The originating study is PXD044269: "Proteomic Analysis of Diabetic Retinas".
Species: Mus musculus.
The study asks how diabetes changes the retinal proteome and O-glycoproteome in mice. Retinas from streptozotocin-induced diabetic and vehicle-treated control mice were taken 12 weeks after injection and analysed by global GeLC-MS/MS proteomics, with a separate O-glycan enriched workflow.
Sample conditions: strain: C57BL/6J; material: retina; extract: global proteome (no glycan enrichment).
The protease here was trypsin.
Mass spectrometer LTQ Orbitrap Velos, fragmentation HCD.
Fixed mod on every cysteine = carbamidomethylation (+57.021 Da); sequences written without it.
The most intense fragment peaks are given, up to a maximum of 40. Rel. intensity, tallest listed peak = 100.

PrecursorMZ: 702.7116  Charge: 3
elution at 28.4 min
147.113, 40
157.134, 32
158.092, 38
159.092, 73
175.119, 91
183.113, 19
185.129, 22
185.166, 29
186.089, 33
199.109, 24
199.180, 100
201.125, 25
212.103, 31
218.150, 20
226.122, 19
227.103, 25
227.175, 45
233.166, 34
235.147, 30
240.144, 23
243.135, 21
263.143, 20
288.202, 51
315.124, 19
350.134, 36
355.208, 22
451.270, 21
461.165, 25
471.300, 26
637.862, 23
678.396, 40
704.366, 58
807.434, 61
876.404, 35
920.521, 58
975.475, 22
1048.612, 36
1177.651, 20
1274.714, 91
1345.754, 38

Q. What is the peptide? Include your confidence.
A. LAQGEYVAPEKIENIYIR, 99%

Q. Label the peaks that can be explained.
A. 157.134 [a2]; 158.092 [y1-NH3]; 175.119 [y1]; 185.129 [b2]; 186.089 [internal QG]; 199.109 [internal PE-CO]; 227.103 [internal PE]; 243.135 [internal IE]; 288.202 [y2]; 350.134 [internal GEY]; 451.270 [y3]; 637.862 [y10(2+)]; 678.396 [y5]; 807.434 [y6]; 920.521 [y7]; 1048.612 [y8]; 1177.651 [y9]; 1274.714 [y10]; 1345.754 [y11]